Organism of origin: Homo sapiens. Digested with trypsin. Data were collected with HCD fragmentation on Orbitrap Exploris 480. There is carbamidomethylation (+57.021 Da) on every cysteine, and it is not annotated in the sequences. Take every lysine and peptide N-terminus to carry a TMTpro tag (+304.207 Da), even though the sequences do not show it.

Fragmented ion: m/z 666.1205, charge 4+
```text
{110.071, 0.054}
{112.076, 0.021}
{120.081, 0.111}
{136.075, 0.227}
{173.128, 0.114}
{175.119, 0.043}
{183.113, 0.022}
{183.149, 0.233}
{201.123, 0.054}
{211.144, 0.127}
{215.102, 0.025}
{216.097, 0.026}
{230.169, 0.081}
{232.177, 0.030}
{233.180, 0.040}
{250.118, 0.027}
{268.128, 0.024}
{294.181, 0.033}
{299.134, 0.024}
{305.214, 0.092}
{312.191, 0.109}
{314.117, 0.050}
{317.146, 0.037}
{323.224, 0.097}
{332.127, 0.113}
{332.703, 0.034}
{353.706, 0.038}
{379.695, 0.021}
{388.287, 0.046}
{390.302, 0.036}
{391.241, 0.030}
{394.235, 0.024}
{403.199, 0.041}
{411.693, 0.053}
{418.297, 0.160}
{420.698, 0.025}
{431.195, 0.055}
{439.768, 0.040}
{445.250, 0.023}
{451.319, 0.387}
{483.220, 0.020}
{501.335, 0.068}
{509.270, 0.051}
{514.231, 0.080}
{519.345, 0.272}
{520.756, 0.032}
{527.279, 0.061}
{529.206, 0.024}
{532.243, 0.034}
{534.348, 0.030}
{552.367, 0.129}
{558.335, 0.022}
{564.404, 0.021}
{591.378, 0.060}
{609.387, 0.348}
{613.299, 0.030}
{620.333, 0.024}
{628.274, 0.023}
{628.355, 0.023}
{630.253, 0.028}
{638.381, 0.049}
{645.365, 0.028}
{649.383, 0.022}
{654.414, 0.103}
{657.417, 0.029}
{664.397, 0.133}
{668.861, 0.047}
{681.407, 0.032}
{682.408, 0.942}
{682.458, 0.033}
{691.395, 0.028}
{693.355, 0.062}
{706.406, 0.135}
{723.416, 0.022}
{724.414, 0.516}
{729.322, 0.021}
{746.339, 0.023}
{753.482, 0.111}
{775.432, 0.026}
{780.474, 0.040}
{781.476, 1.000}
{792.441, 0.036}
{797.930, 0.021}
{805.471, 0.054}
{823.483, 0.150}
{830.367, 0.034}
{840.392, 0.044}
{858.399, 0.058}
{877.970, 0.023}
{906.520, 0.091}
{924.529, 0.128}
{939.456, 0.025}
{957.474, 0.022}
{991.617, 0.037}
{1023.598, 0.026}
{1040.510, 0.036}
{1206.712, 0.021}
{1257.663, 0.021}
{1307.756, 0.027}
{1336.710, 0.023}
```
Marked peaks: 451.319 y1, 552.367 y2, 609.387 y3, 724.414 y4, 823.483 y5, 924.529 y6, 1023.598 y7, 1257.663 y9, 418.297 b1, 519.345 b2, 682.408 b3, 781.476 b4, 991.617 b6, 1206.712 b9, 1307.756 b10, 591.378 y3-18, 706.406 y4-18, 353.706 y4-18(2+), 805.471 y5-18, 906.520 y6-18, 620.333 y9-18(2+), 1336.710 y10-18, 668.861 y10-18(2+), 501.335 b2-18, 664.397 b3-18, 390.302 a1, 654.414 a3, 753.482 a4, 173.128 int VT-28, 183.113 int VT-18, 183.149 int PI-28, 201.123 int VT, 211.144 int PI, 215.102 int VD, 216.097 int TGG, 294.181 int PIT-18, 312.191 int PIT, 314.117 int PSM[+15.9949]-18, 317.146 int TGGT, 332.127 int PSM[+15.9949], 431.195 int PSM[+15.9949]V, 527.279 int PITGGT, 532.243 int PSM[+15.9949]VT, 136.075 imm. Y, 305.214 whole tag
Candidate: ITYVPITGGTPSM[+15.9949]VTVDGTK
Conf.: 99%
Modified residues: oxidation on M13 | Elemental formula: C106[13C]14H199N23[15N]4O37S | Theoretical neutral mass: 2660.4592 Da | Intensity explained: 77% | Cleavages seen: 15 of 19 | From protein: Tenascin (TNC, P24821) | Position in protein: 1742-1761 | Organism: Homo sapiens | Measured neutral mass: 2660.453 Da | Order not fixed by the main ion series: P5-I6, T7-G9, S12-M13